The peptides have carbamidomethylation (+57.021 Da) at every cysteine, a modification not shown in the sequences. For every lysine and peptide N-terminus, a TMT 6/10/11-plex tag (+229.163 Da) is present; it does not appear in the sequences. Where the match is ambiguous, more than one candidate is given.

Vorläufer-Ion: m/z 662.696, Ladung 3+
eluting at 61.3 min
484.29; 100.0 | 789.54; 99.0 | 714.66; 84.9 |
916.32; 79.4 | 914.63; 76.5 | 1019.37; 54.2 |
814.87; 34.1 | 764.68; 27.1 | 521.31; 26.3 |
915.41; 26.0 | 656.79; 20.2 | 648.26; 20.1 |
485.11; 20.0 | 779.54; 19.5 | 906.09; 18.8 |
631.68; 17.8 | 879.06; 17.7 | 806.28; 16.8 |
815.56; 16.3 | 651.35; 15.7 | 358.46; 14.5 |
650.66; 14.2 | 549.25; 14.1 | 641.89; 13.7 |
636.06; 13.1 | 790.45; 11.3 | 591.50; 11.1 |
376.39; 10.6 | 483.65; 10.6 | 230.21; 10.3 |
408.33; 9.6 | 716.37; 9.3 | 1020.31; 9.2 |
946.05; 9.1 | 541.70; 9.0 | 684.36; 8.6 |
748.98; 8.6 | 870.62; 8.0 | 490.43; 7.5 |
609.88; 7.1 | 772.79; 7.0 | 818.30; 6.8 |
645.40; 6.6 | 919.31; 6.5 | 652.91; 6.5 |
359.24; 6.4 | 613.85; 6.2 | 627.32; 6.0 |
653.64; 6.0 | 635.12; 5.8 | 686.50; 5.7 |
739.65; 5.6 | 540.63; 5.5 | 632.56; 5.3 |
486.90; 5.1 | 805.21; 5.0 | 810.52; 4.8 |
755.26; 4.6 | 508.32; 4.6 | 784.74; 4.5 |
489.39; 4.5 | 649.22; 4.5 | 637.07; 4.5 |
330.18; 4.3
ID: QAGSISMDLQLTNK + a sodium ion in place of a proton (+21.982 Da) (site open)
Estimated confidence: probable, 90%
From protein: AP-1 complex subunit beta-1 (Ap1b1, O35643) | Location: 738-751
Annotation: 330.18 -> a1; 376.39 -> y1; 490.43 -> y2; 521.31 -> b8(2+); 541.70 -> y7(2+); 591.50 -> y3; 641.89 -> b10(2+) or y9-18(2+); 650.66 -> y9(2+); 656.79 -> precursor-18(3+); 748.98 -> b12(2+); 779.54 -> y12(2+); 814.87 -> y13(2+)

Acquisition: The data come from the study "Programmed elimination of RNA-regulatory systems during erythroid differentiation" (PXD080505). The study's record names Homo sapiens and Mus musculus. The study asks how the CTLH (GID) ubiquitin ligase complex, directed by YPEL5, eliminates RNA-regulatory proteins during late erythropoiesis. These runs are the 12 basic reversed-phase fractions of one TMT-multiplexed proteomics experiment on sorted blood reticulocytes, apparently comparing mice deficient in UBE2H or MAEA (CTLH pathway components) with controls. Sorted reticulocytes lysed in urea, reduced/alkylated, chloroform-methanol precipitated, Trypsin/LysC digested, TMT labeled, pooled, basic pH reversed-phase fractionated (12 fractions), nanoLC on Accucore C18, Orbitrap Lumos/Ascend with FAIMS in SPS-MS3 mode. Recorded for this sample: material: sorted blood reticulocytes; method: TMT multiplexed, SPS-MS3 with FAIMS; fraction: BPRP fraction 09. Proteins were proteolysed with trypsin. The peptide ions were fragmented by CID. Fragment tolerance: 0.5 m/z.